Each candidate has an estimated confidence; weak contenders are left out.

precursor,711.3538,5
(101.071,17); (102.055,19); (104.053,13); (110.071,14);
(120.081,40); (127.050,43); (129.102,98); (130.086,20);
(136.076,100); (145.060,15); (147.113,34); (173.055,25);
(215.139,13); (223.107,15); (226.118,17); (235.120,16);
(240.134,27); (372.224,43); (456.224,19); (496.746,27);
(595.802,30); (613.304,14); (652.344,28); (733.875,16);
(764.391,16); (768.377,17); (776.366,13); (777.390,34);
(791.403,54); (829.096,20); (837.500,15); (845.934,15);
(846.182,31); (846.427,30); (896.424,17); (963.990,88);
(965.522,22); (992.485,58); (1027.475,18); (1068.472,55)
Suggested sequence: GDGNIRYYEISTEKPYLSYLMEFRSPAPQK - 0.90
Modified residues: none
Formula: C161H242N40O49S
Precursor error: -1.9 ppm
Source protein: Coronin-2B (CORO2B, Q9UQ03)
Species: Homo sapiens
Neutral mass: 3551.733 Da
Interpreted peaks: Q immonium 101.071, E immonium 102.055, M immonium 104.053, F immonium 120.081, y1-H2O 129.102, y1-NH3 130.086, Y immonium 136.076, a2 145.060, y1 147.113, b2 173.055, internal PQ 226.118, y3 372.224, y10²⁺ 595.802, b6 613.304, y11²⁺ 652.344, y12²⁺ 733.875, b7 776.366, y13²⁺ 777.390, y20³⁺ 791.403, y21³⁺ 829.096, y16²⁺ 963.990, b9 1068.472

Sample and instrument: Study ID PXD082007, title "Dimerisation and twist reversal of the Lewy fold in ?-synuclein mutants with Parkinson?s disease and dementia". The origin of the sample is Homo sapiens. Sample details: material: brain; extract: sarkosyl-insoluble fraction; method: label-free LC-MS/MS, Q Exactive Plus. Digested with trypsin. Fragmentation mode: HCD.